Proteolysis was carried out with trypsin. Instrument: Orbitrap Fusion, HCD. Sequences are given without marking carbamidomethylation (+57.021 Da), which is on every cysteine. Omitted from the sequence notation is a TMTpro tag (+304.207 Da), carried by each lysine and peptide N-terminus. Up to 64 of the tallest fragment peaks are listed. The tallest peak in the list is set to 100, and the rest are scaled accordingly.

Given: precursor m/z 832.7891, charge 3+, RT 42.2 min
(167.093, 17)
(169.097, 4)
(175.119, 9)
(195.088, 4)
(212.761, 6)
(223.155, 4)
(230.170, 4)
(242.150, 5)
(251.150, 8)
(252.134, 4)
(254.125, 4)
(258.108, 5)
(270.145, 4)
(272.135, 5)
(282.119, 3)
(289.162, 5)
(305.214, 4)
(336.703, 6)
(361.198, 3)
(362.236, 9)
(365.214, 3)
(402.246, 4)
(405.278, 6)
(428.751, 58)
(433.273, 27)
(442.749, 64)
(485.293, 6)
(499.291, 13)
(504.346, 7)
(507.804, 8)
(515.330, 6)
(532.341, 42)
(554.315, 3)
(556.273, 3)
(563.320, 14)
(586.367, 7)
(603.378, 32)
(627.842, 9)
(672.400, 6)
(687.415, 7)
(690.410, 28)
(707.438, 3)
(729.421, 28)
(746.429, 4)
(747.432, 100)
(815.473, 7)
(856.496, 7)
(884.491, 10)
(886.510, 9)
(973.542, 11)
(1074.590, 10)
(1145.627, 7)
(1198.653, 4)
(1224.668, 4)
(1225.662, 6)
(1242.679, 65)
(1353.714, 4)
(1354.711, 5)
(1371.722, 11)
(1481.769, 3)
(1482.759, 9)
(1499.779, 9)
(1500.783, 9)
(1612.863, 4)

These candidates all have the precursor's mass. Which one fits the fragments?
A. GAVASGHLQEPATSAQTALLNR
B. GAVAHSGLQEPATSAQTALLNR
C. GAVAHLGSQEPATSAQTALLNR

Answer: A

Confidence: 0.99
Interpreted peaks: {"GH-CO internal": 167.09, "PA internal": 169.10, "y1": 175.12, "GH internal": 195.09, "HL-CO internal": 223.16, "LQ internal": 242.15, "HL internal": 251.15, "PAT-H2O internal": 252.13, "QE internal": 258.11, "PAT internal": 270.15, "y2-NH3": 272.14, "SGH internal": 282.12, "y2": 289.16, "intact tag": 305.21, "b1": 362.24, "y3": 402.25, "a2": 405.28, "b2": 433.27, "b7++": 442.75, "b8++": 499.29, "a3": 504.35, "y4": 515.33, "b3": 532.34, "b9-H2O++": 554.32, "PATSAQ internal": 556.27, "b9++": 563.32, "y5": 586.37, "b4": 603.38, "b10++": 627.84, "b5-H2O": 672.40, "y6": 687.42, "b5": 690.41, "b6-H2O": 729.42, "b6": 747.43, "y7": 815.47, "a7": 856.50, "b7": 884.49, "y8": 886.51, "y9": 973.54, "y10": 1074.59, "y11": 1145.63, "y12-H2O": 1224.67, "y12-NH3": 1225.66, "y12": 1242.68, "y13-H2O": 1353.71, "y13-H2O M+1": 1354.71, "y13": 1371.72, "y14-H2O": 1481.77, "y14-NH3": 1482.76, "y14": 1499.78, "y14 M+1": 1500.78, "y15": 1612.86}